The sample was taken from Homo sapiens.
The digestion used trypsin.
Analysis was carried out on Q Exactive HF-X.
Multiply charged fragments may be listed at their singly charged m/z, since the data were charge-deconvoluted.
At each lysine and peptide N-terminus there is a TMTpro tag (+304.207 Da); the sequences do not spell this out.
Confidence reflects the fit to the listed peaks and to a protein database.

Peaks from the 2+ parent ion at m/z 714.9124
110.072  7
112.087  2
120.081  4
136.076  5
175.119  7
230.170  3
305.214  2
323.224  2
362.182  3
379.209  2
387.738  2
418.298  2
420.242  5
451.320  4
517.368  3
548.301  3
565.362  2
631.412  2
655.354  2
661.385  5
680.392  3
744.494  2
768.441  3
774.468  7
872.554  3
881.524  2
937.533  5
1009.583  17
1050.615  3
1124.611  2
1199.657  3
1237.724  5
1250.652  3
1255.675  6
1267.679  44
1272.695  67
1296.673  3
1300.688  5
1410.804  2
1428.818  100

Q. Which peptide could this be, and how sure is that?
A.
- DQILYLFGR - confident, 99%

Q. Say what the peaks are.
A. 1428.818 -> precursor; 1009.583 -> y8; 175.119 -> y1; 774.468 -> b4; 420.242 -> b1; 937.533 -> b5; 136.076 -> Imm-Y; 661.385 -> b3; 120.081 -> Imm-F; 1050.615 -> b6; 548.301 -> b2; 768.441 -> y6; 362.182 -> y3-NH3; 881.524 -> y7; 305.214 -> cleaved tag; 655.354 -> y5; 379.209 -> y3; 112.087 -> Imm-R-NH3

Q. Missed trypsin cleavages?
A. Zero.

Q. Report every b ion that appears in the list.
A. b1, b2, b3, b4, b5 and b6.

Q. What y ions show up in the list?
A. y1, y3, y5, y6, y7 and y8.

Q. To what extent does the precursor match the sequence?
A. m/z calculated: 714.9121. Resulting error: +0.4 ppm.